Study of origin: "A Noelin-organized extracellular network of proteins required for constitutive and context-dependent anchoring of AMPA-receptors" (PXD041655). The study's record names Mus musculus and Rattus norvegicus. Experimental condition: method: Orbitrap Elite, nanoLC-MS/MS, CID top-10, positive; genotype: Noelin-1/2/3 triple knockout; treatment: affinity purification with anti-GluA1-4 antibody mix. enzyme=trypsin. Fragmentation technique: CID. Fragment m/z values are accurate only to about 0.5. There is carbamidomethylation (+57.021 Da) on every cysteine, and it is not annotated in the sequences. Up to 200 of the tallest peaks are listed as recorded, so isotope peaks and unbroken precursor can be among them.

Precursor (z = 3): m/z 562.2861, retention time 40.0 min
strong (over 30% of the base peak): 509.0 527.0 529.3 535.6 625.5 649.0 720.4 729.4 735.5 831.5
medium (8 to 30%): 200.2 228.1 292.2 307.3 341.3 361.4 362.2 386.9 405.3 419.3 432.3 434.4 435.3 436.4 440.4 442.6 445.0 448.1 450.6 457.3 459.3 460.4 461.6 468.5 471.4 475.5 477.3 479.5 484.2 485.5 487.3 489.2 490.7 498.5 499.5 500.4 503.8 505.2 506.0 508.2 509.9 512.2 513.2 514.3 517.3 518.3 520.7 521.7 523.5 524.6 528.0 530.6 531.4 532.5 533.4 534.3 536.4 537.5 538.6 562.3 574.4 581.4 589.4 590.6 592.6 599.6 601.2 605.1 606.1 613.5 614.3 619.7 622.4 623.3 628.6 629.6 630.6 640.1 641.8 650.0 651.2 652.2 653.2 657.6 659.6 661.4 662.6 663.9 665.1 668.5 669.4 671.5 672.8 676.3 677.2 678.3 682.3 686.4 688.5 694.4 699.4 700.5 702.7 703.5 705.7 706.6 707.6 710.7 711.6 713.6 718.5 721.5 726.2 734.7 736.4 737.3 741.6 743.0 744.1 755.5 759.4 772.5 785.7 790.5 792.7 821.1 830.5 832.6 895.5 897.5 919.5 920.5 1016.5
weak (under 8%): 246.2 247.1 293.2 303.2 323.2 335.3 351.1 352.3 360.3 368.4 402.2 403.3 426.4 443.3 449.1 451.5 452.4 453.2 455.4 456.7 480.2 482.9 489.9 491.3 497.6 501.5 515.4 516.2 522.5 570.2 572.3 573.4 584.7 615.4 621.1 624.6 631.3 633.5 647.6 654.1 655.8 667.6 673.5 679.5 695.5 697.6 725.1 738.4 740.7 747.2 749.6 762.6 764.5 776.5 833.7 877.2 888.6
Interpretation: NILVQTPESESPQSR
Confidence in the match: 99%
Calculated mass: 1683.8428 Da
Intensity explained: 12%
Backbone bonds with an ion: 9 of 14
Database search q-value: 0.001
Explained peaks:
| m/z | ion |
|---|---|
| 228.1 | b2 |
| 341.3 | b3 |
| 460.4 | y8++ |
| 487.3 | y4 |
| 509.0 | y9++ |
| 574.4 | y5 |
| 623.3 | y11++ |
| 669.4 | b6 |
| 703.5 | y6 |
| 729.4 | y13++ |
| 790.5 | y7 |
| 895.5 | b8 |
| 919.5 | y8 |
| 920.5 | y8 isotope |
| 1016.5 | y9 |